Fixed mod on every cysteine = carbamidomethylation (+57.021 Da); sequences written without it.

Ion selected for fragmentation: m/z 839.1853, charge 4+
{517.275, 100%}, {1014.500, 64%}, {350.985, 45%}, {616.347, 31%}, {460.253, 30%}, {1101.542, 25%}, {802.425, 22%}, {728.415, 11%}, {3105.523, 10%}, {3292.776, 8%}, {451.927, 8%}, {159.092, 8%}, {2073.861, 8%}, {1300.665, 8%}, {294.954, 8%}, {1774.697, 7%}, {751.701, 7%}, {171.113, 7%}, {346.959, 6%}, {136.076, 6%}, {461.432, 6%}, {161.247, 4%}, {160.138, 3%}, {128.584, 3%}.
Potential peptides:
- TPPNLLSTLQYPRPSSGTLASASPDWVGPSTR | 0.60
- something unlisted | 0.40
Precursor neutral mass: 3352.712 Da
Labelled peaks:
136.076	immonium Y
159.092	immonium W
171.113	a2
460.253	y4
517.275	y5
616.347	y6
802.425	y7
1014.500	y9
1101.542	y10

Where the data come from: Derived from Homo sapiens. Cleavage enzyme: trypsin. Peptide fragmentation: HCD.